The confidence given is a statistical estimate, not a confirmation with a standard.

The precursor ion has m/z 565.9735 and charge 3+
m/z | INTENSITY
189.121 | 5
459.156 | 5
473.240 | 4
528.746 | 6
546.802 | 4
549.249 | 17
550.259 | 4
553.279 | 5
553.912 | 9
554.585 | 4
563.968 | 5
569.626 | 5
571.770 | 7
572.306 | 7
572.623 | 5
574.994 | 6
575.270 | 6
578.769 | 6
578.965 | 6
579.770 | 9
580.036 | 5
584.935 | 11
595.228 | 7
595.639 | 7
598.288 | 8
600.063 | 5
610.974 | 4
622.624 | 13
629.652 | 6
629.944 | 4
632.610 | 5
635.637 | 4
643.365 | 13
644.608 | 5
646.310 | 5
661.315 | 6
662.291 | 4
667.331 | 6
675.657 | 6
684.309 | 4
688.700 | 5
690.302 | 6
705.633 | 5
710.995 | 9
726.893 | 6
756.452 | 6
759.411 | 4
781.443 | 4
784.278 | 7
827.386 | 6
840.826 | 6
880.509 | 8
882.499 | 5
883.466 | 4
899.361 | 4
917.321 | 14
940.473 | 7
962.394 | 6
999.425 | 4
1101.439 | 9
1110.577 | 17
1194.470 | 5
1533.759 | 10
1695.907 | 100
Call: DKEDIPEIIAFLHR
Estimated probability: 90%
Modifications: none
Molecular formula: C77H122N20O23
Calculated mass: 1694.8992 Da
Error: -0.3 ppm
Matched intensity: 27%
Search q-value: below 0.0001
Measured neutral mass: 1694.899 Da
What each peak is:
prec	1695.907
y5	643.365
b8	940.473
y6	756.452
y12²⁺	726.893
b7	827.386

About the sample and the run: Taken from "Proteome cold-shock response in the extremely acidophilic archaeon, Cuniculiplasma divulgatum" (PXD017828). Source species: Cuniculiplasma divulgatum. Experimental condition: strain: S5 (JCM 30642T); material: cells; medium: modified DSMZ medium 88. The protease here was trypsin.